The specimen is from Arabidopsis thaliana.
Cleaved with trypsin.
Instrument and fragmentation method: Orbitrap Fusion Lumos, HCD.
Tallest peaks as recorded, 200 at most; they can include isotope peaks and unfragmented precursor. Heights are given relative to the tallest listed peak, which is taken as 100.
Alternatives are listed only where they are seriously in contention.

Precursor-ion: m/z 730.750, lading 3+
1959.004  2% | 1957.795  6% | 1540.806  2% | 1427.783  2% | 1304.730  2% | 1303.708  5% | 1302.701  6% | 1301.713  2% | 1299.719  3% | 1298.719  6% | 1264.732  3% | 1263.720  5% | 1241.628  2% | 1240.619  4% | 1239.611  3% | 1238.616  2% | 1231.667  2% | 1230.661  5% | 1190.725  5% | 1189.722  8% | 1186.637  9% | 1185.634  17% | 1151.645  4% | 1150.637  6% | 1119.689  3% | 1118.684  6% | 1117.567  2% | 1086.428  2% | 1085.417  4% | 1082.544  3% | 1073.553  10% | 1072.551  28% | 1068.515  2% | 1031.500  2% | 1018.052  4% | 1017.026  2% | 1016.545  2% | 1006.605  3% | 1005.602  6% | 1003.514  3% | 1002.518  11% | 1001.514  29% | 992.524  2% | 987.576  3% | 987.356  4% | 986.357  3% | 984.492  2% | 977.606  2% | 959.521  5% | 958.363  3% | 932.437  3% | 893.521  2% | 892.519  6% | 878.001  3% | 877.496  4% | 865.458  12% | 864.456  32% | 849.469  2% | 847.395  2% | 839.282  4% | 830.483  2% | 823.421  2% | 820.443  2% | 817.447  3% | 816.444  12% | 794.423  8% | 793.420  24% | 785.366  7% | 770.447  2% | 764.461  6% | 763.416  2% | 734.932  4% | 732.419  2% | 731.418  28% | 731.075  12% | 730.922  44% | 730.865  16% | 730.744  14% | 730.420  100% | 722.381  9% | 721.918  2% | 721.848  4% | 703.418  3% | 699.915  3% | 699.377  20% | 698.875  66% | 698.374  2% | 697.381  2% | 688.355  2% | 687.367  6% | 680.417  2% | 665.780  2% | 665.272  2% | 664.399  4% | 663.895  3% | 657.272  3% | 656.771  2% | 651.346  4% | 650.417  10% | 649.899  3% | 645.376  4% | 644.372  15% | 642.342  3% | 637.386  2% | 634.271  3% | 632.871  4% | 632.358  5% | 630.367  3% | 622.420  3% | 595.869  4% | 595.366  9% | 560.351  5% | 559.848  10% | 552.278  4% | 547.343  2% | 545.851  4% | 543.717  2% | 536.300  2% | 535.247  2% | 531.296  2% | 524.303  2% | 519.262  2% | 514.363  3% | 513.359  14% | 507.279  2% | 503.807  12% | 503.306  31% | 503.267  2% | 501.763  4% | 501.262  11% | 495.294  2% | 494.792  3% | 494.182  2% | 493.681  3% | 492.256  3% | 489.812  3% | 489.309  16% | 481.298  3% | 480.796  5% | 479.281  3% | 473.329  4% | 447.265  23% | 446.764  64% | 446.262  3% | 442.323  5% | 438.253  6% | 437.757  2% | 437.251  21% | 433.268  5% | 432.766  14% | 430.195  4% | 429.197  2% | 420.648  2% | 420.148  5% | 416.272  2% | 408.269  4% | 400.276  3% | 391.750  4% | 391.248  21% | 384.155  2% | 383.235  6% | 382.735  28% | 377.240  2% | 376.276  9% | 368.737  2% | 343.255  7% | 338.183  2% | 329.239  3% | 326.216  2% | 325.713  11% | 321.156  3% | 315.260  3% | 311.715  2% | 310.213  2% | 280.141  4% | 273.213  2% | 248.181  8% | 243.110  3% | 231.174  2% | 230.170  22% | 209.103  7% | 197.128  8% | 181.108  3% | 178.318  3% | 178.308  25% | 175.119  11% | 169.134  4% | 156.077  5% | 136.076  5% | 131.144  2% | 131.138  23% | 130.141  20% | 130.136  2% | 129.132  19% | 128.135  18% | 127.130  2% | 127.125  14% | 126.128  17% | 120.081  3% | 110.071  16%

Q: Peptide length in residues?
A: The peptide is 18 residues long.

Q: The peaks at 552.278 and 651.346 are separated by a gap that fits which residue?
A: It works out to 99.068, which fits valine (V) (residue mass 99.068).

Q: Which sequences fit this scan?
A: [+229.1629]-IVAHNQLLAHAAAVDVYR
Posterior probability: 99%

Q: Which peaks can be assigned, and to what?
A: 175.119 (y1), 338.183 (y2), 437.251 (y3), 552.278 (y4), 651.346 (y5), 722.381 (y6), 793.420 (y7), 864.456 (y8), 1001.514 (y9), 501.262 (y9^2+), 1072.551 (y10), 1185.634 (y11), 1298.719 (y12), 1540.806 (y14), 343.255 (b1), 442.323 (b2), 513.359 (b3), 650.417 (b4), 325.713 (b4^2+), 764.461 (b5), 382.735 (b5^2+), 892.519 (b6), 446.764 (b6^2+), 1005.602 (b7), 503.306 (b7^2+), 1118.684 (b8), 559.848 (b8^2+), 1189.722 (b9), 595.366 (b9^2+), 663.895 (b10^2+), 734.932 (b12^2+), 770.447 (b13^2+), 877.496 (b15^2+), 321.156 (y2-NH3), 535.247 (y4-NH3), 984.492 (y9-NH3), 492.256 (y9-H2O^2+), 494.792 (b7-NH3^2+), 315.260 (a1), 622.420 (a4), 977.606 (a7), 730.744 (precursor^3+), 181.108 (internal-AH-CO), 209.103 (internal-AH), 243.110 (internal-NQ), 280.141 (internal-AHA), 110.071 (imm(H)), 136.076 (imm(Y)), 230.170 (whole tag), 126.128 (tag reporter), 127.125 (tag reporter), 127.130 (tag reporter), 128.135 (tag reporter), 129.132 (tag reporter), 130.136 (tag reporter), 130.141 (tag reporter), 131.138 (tag reporter), 131.144 (tag reporter), 231.174 (whole tag isotope), 326.216 (b4^2+ isotope), 383.235 (b5^2+ isotope), 438.253 (y3 isotope), 447.265 (b6^2+ isotope), 495.294 (b7-NH3^2+ isotope), 501.763 (y9^2+ isotope), 503.807 (b7^2+ isotope), 514.363 (b3 isotope), 560.351 (b8^2+ isotope), 595.869 (b9^2+ isotope), 664.399 (b10^2+ isotope), 731.075 (precursor^3+ isotope), 794.423 (y7 isotope), 865.458 (y8 isotope), 878.001 (b15^2+ isotope), 893.521 (b6 isotope), 1002.518 (y9 isotope), 1003.514 (y9 2nd isotope), 1006.605 (b7 isotope), 1073.553 (y10 isotope), 1119.689 (b8 isotope), 1186.637 (y11 isotope), 1190.725 (b9 isotope), 1299.719 (y12 isotope)

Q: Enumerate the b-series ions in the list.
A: b1, b2, b3, b4, b5, b6, b7, b8, b9, b10, b12, b13 and b15.

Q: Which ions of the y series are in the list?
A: y1, y2, y3, y4, y5, y6, y7, y8, y9, y10, y11, y12 and y14.

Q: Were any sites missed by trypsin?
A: None were missed.